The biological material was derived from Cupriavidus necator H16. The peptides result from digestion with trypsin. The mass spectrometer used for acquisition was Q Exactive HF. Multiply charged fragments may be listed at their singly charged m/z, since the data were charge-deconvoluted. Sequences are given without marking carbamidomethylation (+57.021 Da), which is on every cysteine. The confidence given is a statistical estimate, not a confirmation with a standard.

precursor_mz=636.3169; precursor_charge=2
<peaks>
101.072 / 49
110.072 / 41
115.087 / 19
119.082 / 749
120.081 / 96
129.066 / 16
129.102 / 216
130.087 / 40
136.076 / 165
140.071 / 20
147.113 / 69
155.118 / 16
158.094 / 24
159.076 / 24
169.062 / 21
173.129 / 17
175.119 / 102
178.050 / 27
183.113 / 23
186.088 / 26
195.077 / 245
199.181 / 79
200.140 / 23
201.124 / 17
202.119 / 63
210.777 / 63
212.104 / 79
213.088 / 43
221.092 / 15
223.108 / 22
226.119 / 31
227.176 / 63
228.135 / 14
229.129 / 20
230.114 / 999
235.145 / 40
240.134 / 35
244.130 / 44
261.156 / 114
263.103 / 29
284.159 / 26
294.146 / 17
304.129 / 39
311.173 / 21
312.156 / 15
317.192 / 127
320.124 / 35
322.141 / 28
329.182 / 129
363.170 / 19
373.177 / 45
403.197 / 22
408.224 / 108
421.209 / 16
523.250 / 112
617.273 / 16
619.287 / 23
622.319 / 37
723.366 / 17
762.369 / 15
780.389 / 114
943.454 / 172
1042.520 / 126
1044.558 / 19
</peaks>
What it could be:
1) TQVYGTVDFNK (0.99)
PTMs: none; Chemical formula: C57H86N14O19; Precursor mass error: -0.1 ppm; Matched intensity: 60%; Backbone bonds with an ion: 9 of 10; Source protein: Porin (H16_A0083, Q0KFI6); Location: 329-339; Species: Cupriavidus necator; Neutral mass: 1270.619 Da
Assignments: 101.07 Imm-Q; 120.08 Imm-F; 129.10 y1-18; 130.09 y1-17; 136.08 Imm-Y; 147.11 y1; 159.08 int(GT); 173.13 int(TV-28); 183.11 int(TV-18); 200.14 int(QV-28); 201.12 int(TV); 202.12 a2; 212.10 b2-18; 213.09 b2-17; 221.09 int(YG); 228.14 int(QV); 230.11 b2; 244.13 y2-17; 261.16 y2; 263.10 int(DF); 304.13 int(YGT-18); 311.17 b3-18; 312.16 b3-17; 322.14 int(YGT); 329.18 b3; 408.22 y3; 421.21 int(VYGT); 523.25 y4; 622.32 y5; 723.37 y6; 780.39 y7; 943.45 y8; 1042.52 y9